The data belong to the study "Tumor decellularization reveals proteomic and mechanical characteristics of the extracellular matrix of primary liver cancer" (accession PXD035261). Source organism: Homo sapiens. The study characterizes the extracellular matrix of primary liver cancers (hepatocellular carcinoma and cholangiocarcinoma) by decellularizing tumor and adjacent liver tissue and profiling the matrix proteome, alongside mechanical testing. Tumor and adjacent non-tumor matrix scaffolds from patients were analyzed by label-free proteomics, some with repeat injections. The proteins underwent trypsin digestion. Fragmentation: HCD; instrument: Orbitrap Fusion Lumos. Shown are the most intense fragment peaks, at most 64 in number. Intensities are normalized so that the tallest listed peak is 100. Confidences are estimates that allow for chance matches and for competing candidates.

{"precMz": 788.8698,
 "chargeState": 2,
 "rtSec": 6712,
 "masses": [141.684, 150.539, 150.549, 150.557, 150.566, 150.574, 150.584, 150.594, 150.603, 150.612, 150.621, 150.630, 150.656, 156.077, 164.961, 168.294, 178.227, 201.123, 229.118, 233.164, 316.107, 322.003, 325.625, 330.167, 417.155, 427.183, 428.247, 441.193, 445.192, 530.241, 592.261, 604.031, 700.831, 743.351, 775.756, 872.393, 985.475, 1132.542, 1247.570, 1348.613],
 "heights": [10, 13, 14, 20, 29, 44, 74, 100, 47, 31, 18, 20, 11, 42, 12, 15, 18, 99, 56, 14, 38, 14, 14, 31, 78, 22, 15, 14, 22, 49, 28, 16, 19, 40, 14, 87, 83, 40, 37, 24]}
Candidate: DLTDFLENVLTC[+57.0215]H
Est. probability: 99%
Runners-up: nothing close
Mods: carbamidomethylation on C12
Monoisotopic mass: 1575.7239 Da
Share of listed intensity explained: 58%
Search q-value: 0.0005
Protein: Collagen alpha-3(VI) chain (COL6A3, P12111)
Protein's organism: Homo sapiens
Observed mass: 1575.725 Da
Cleavage: one end was not made by the enzyme
Peak identities:
y1	156.077
y2	316.107
y3	417.155
y4	530.241
y6	743.351
y7	872.393
y8	985.475
y9	1132.542
y10	1247.570
y11	1348.613
b2	229.118
b3	330.167
b4	445.192
b5	592.261
b4-H2O	427.183
a2	201.123
internal-NVLT	428.247